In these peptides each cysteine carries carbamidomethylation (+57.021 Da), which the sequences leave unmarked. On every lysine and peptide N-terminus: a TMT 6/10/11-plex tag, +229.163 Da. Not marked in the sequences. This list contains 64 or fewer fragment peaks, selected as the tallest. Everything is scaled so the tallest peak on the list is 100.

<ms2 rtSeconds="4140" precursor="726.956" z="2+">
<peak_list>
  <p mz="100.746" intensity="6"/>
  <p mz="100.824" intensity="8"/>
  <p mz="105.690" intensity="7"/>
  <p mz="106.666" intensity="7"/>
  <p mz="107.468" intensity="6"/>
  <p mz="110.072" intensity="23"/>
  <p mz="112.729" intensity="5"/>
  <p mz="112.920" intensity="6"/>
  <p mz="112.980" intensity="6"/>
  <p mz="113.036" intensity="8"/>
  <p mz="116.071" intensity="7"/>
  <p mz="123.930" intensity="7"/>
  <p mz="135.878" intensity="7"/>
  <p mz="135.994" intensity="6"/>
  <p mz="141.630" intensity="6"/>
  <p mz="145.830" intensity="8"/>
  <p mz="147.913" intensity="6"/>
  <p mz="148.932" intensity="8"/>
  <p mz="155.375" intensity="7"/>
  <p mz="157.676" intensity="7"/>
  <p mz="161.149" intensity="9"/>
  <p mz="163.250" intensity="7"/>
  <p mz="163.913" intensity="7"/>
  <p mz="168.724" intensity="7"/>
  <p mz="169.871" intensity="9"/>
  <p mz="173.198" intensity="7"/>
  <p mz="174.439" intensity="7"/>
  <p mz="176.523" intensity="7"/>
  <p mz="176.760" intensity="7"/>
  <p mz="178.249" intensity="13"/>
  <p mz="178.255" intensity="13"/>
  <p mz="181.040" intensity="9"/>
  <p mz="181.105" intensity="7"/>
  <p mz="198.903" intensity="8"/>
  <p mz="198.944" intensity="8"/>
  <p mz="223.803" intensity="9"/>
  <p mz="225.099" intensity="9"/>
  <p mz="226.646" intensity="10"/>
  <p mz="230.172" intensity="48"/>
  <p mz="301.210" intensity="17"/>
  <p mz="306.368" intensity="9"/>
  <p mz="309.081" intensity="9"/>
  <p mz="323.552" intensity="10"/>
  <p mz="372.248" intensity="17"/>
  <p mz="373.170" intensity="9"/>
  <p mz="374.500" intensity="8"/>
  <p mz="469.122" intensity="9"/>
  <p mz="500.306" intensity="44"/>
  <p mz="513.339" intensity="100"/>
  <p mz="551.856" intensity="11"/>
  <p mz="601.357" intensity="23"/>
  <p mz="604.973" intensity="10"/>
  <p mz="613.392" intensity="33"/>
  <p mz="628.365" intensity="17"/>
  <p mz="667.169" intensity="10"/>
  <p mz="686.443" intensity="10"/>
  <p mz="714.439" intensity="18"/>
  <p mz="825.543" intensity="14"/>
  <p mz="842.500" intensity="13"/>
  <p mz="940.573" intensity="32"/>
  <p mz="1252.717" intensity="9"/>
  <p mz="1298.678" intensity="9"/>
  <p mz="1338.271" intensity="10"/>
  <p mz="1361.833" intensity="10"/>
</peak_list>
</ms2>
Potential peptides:
#1 AAQIIVDHK (0.99)
Modifications: only the fixed ones | Explained intensity: 42% | Backbone bonds with an ion: 6 of 8 | Taxon: Desulfitobacterium hafniense | Order not fixed by the main ion series: I5-V6, H8-K9
Peak labels:
mz,ion
513.339,y2
628.365,y3
301.210,b1
372.248,b2
500.306,b3
613.392,b4
825.543,b6
940.573,b7
110.072,immonium H
230.172,whole tag

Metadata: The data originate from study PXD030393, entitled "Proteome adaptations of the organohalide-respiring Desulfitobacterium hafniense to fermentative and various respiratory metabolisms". Sample species: Desulfitobacterium hafniense DCB-2. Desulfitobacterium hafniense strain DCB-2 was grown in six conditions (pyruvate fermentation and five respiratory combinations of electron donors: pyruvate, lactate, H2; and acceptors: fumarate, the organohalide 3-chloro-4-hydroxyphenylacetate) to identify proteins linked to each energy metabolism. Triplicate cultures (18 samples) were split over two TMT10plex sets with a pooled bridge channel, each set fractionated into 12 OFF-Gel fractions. Experimental condition: strain: DCB-2; material: cells; extract: OFF-Gel peptide fraction; fraction: 10. Proteins were digested with trypsin. Acquired on Orbitrap Fusion Lumos with HCD.